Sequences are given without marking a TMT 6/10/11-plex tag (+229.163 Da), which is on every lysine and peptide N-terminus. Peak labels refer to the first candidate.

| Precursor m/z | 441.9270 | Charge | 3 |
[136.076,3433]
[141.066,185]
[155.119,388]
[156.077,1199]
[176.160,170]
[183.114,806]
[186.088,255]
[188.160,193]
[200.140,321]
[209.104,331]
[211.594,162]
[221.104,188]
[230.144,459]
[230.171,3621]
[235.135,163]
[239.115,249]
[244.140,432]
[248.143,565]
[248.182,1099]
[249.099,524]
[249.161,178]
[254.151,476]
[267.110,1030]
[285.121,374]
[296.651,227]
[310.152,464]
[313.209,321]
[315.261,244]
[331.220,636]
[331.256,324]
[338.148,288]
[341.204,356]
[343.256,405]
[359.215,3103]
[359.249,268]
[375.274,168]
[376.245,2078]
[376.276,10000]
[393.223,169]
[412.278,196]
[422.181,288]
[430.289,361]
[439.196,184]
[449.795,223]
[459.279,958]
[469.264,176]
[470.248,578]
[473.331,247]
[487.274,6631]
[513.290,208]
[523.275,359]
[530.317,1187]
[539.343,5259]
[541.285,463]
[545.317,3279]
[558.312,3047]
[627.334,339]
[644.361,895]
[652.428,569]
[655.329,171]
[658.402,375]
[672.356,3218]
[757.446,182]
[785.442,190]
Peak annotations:
  136.076 imm Y
  186.088 internal-AN
  230.171 whole tag
  331.220 a1
  359.215 b1
  359.249 y1-NH3
  376.276 y1
  459.279 a2
  469.264 b2-H2O
  470.248 b2-NH3
  487.274 b2
  530.317 a3
  539.343 y2
  541.285 b3-NH3
  558.312 b3
  644.361 a4
  652.428 y3
  655.329 b4-NH3
  672.356 b4
  757.446 a5
  785.442 b5
Suggested sequence: EQANLYK (confidence 99%)
Modified residues: only the fixed ones
Elemental formula: C54[13C]8H100N12[15N]2O17
Monoisotopic mass: 1322.7600 Da
Mass error: -0.6 ppm
Matched intensity: 69%
Bonds covered: 6 of 6
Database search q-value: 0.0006
From protein: 2-oxoglutarate dehydrogenase, mitochondrial (Ogdh1, A8JNU6)
Protein positions: 935-941
Organism: Drosophila melanogaster
Neutral mass: 1322.759 Da
Residues the ladder does not order: none

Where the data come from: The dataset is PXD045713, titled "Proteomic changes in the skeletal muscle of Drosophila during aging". Sampled organism(s): Drosophila melanogaster. Recorded for this sample: run type: fraction series; strain: w1118; material: thorax (skeletal muscle), male; mixed conditions: age 1 week and 8 weeks; fraction: 14. Cleaved with trypsin. MS2 spectra: HCD, acquired on Orbitrap Fusion.